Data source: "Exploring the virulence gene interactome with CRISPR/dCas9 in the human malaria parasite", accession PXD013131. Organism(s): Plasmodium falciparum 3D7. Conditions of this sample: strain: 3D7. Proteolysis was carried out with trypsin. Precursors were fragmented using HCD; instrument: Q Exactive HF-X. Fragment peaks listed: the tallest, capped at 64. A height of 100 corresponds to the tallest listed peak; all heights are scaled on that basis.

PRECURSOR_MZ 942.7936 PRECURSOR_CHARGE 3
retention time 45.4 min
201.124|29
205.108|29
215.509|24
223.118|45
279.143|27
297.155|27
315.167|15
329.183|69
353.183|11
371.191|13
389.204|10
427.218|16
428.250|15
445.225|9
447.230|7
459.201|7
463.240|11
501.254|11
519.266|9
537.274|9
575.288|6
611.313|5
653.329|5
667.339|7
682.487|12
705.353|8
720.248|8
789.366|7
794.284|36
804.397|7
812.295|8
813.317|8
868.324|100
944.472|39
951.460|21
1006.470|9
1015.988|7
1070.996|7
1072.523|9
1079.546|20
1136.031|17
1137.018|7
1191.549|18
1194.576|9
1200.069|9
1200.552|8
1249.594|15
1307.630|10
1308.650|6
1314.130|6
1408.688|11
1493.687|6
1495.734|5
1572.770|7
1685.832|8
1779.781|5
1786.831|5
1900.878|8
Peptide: SIQVQNQQNTNYTLDKFNNTQEAK
Probability: 0.99
Formula: C119H188N36O44; Precursor error: +0.3 ppm; Backbone bonds with an ion: 12 of 23; Organism: Plasmodium falciparum; Order not shown by the fragments: S1-I2, N6-Q8, N11-Y12, T13-L14, N18-K24
Annotated peaks:
  804.397 y7
  951.460 y8
  1079.546 y9
  1194.576 y10
  1408.688 y12
  1685.832 y14
  1786.831 y15
  1900.878 y16
  1136.031 y19^2
  1200.069 y20^2
  1249.594 y21^2
  201.124 b2
  329.183 b3
  428.250 b4
  1006.470 y17-17^2
  1191.549 y20-17^2
  653.329 b6-17